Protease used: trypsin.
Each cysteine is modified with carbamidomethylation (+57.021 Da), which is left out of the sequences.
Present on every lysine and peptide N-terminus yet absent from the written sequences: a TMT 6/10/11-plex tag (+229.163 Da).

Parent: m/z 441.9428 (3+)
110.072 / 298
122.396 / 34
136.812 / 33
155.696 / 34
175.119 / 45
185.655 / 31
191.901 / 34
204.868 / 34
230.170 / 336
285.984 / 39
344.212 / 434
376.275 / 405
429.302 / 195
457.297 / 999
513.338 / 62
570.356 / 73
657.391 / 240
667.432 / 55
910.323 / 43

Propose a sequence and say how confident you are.
NLPISGHK, 99%

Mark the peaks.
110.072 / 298 Imm-H
122.396 / 34 n/a
136.812 / 33 n/a
155.696 / 34 n/a
175.119 / 45 n/a
185.655 / 31 n/a
191.901 / 34 n/a
204.868 / 34 n/a
230.170 / 336 tag ion
285.984 / 39 n/a
344.212 / 434 b1
376.275 / 405 y1
429.302 / 195 a2
457.297 / 999 b2
513.338 / 62 y2
570.356 / 73 y3
657.391 / 240 y4
667.432 / 55 b4
910.323 / 43 n/a

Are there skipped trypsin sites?
No missed cleavages.

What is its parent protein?
Filaggrin (FLG, P20930), residues 93 to 100.